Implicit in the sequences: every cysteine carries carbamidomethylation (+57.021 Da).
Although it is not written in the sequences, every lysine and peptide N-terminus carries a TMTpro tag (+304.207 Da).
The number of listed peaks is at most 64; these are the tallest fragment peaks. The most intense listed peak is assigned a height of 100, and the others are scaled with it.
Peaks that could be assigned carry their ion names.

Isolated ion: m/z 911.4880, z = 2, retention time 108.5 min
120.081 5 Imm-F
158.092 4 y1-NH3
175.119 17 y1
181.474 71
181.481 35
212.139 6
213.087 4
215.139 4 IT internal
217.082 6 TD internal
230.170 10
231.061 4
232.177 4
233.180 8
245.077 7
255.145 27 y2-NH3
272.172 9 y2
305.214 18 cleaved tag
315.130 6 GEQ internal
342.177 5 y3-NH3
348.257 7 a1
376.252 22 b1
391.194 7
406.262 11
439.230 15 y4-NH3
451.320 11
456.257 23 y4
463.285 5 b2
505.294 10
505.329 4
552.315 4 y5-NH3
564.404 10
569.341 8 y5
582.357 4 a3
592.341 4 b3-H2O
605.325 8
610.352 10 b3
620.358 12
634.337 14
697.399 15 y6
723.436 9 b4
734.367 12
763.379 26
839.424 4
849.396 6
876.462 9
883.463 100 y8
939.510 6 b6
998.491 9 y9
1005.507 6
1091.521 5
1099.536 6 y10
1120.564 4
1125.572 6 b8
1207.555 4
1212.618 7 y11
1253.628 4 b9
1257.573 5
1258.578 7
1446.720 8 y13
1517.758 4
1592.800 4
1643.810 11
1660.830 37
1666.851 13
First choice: ASFITDGEQLPSPR
Certainty: almost certain
Modified residues: only the fixed ones; Calculated monoisotopic mass: 1820.9593 Da; Precursor mass error: +1.2 ppm; Precursor neutral mass: 1820.961 Da; Stretches of unproven order: G7-E8, P11-S12

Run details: Species in the dataset: Homo sapiens and Mus musculus. The protease here was trypsin. MS instrument: Orbitrap Eclipse | fragmentation: HCD.